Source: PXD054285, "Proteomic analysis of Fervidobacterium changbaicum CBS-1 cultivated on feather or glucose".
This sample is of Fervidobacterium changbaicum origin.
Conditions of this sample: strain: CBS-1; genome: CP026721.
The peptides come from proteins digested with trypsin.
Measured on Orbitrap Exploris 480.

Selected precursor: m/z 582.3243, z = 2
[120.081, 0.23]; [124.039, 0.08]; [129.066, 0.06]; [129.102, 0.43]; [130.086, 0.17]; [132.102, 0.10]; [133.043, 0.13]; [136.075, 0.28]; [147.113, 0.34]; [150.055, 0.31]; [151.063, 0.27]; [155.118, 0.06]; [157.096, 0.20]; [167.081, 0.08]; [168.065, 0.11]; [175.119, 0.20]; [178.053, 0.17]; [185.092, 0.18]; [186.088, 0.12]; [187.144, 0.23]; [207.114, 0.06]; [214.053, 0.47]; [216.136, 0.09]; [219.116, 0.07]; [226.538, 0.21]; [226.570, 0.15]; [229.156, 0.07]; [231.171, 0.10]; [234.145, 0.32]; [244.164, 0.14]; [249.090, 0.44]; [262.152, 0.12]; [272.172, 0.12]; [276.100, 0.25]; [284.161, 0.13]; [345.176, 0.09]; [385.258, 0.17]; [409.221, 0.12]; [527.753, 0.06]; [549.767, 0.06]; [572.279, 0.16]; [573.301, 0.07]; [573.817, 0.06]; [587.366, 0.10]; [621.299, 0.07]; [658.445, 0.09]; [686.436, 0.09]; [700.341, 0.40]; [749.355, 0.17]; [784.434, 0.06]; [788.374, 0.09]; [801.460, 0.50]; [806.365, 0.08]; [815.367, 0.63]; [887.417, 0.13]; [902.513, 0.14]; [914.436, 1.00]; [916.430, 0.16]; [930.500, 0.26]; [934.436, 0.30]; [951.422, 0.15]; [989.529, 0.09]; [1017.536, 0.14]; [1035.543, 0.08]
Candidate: RLFLGVDESK (99%)
Modified residues: none | Elemental formula: C52H86N14O16 | Intensity explained: 25% | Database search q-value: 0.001 | From protein: AAA family ATPase (CBS1_05155, A0ABX5QRX4) | Residues: 251-260 | Order not shown by the fragments: R1-G5
Fragment assignments: 120.081: F immonium, 129.102: y1-18, 130.086: y1-17, 147.113: y1, 216.136: y2-18, 234.145: y2, 345.176: y3-18, 587.366: b5, 686.436: b6, 784.434: b7-17, 801.460: b7, 902.513: a8, 930.500: b8, 989.529: y9-18, 1017.536: b9
Likely co-fragmented peptide: TM(+15.99)VDQYFSR/2 at m/z 581.76, with 175.119: y1, 249.090: b2, 262.152: y2, 409.221: y3, 572.279: y4, 700.341: y5, 815.367: y6, 914.436: y7